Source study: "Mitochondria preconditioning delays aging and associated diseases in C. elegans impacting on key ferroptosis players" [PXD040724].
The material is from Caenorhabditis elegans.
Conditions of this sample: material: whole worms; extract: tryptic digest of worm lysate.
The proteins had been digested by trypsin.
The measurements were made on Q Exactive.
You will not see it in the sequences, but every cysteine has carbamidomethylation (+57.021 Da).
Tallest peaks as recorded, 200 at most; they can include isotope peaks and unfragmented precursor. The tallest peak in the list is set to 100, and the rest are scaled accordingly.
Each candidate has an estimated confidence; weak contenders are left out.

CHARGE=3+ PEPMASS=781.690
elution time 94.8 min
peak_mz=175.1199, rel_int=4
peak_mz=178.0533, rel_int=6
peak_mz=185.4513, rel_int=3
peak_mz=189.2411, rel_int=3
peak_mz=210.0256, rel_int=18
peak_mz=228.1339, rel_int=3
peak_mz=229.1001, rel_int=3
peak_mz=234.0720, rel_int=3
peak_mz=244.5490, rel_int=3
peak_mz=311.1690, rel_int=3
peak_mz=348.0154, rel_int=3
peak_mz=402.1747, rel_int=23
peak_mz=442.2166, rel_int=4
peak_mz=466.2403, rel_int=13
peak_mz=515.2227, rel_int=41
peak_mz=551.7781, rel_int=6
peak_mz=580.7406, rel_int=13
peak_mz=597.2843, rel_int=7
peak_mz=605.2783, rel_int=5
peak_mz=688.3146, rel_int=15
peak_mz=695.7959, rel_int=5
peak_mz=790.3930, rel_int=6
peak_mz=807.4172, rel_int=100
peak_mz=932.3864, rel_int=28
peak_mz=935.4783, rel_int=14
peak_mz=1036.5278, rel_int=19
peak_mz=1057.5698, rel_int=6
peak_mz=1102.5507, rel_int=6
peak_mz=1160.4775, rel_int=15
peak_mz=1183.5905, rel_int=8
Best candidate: HGHNELDEPMFTQPLMYQR (prob. 99%)
Molecular formula: C102H151N29O31S2
Theoretical neutral mass: 2342.0572 Da
Backbone bonds with an ion: 11 of 18
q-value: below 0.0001
Organism: Caenorhabditis elegans
Stretches of unproven order: H1-L6, P14-L15, Y17-Q18
Annotation:
mz,ion
175.1199,y1
466.2403,y3
597.2843,y4
807.4172,y6
935.4783,y7
1036.5278,y8
1183.5905,y9
688.3146,b6
402.1747,b7++
932.3864,b8
515.2227,b9++
1160.4775,b10
580.7406,b10++
790.3930,y6-NH3
695.7959,b12-H2O++
229.1001,int(PM)
605.2783,int(PMFTQ)